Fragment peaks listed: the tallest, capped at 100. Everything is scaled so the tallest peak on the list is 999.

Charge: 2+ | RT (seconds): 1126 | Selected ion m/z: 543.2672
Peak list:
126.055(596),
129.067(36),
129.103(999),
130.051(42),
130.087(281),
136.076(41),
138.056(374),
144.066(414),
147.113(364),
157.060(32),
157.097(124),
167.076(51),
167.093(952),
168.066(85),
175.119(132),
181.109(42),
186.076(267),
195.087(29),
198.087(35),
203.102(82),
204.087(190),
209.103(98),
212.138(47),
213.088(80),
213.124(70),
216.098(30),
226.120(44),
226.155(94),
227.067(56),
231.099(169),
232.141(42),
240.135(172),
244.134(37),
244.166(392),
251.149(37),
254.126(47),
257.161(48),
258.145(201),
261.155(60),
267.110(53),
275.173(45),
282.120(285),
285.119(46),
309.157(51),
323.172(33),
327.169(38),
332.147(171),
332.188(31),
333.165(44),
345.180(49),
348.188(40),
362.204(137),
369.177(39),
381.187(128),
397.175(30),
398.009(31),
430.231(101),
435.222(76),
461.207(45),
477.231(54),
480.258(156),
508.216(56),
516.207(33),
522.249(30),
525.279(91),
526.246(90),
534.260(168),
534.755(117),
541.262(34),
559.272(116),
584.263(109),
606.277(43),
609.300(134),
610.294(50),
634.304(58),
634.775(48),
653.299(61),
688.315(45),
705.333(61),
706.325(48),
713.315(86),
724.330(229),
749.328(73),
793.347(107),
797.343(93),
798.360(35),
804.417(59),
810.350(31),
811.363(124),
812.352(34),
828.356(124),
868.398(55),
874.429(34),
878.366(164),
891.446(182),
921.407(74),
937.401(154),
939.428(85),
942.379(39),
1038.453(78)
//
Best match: H(cam)SVVEDSQK
Est. probability: 0.65
Also possible: (cam)-HSVVEDSQK [0.20]
The doubt is over which residue is modified.
Neutral mass: 1084.520 Da
Annotation for the first candidate: 129.10 y1-H2O, 167.09 a1, 147.11 y1, 282.12 b2, 130.09 y1-NH3, 724.33 b6, 258.15 y2-NH3, 891.45 y8, 534.26 prec-H2O^2, 480.26 b4, 362.20 y3, 609.30 b5, 381.19 b3, 811.36 b7, 534.76 prec-NH3^2, 793.35 b7-H2O, 939.43 b8, 921.41 b8-H2O, 804.42 y7, 477.23 y4, 345.18 y3-NH3, 257.16 y2-H2O, 706.33 b6-H2O, 254.13 a2, 461.21 b8-H2O^2, 688.32 y6-NH3, 275.17 y2, 606.28 y5, 397.18 b7-H2O^2

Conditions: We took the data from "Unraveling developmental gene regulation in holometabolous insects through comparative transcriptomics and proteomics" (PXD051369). Derived from Bombyx mori. The sample: material: whole animal; time: pupa, day 3 post-pupation; stage: pupa. Enzyme used for proteolysis: trypsin. The instrument in this experiment was Orbitrap Exploris 480; ions were fragmented by HCD.